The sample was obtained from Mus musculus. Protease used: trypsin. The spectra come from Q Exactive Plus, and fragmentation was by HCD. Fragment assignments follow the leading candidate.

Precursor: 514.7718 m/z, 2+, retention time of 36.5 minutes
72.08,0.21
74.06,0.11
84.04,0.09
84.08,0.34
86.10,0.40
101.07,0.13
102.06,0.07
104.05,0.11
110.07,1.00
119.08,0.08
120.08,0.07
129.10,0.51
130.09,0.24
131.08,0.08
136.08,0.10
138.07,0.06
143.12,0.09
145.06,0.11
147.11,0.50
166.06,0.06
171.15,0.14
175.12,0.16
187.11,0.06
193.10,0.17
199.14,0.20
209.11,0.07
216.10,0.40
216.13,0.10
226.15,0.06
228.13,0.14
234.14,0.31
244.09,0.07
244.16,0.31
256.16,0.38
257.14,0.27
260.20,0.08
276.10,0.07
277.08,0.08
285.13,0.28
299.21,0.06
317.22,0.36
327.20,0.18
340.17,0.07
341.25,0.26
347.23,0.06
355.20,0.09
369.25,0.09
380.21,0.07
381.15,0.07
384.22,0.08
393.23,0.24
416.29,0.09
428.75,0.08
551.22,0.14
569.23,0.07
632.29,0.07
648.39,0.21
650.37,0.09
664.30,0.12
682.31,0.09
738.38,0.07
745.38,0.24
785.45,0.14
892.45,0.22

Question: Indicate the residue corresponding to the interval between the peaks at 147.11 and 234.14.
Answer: The match is serine (S): gap 87.03, residue mass 87.03.

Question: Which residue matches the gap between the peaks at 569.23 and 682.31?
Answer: The distance between the peaks is 113.08, which fits the residue mass of leucine or isoleucine (L/I), 113.08.

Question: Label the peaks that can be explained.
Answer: y1 147.11 | y2 234.14 | y3 347.23 | y6 648.39 | y7 785.45 | y7 2+ 393.23 | y8 2+ 428.75 | b2 244.09 | b3 381.15 | b5 569.23 | b6 682.31 | y1-H2O 129.10 | y1-NH3 130.09 | y2-H2O 216.13 | y7-H2O 2+ 384.22 | b5-H2O 551.22 | b6-H2O 664.30 | a1 145.06 | a2 216.10 | T immonium 74.06 | K-NH3 immonium 84.08 | L/I immonium 86.10 | H immonium 110.07

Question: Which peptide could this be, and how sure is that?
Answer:
1. (+57.02)-DAHSTLLSK [fairly confident]
2. D(+57.02)AHSTLLSK [doubtful]

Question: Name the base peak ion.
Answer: The ion at m/z 110.07 is H immonium, corresponding to the immonium ion of histidine.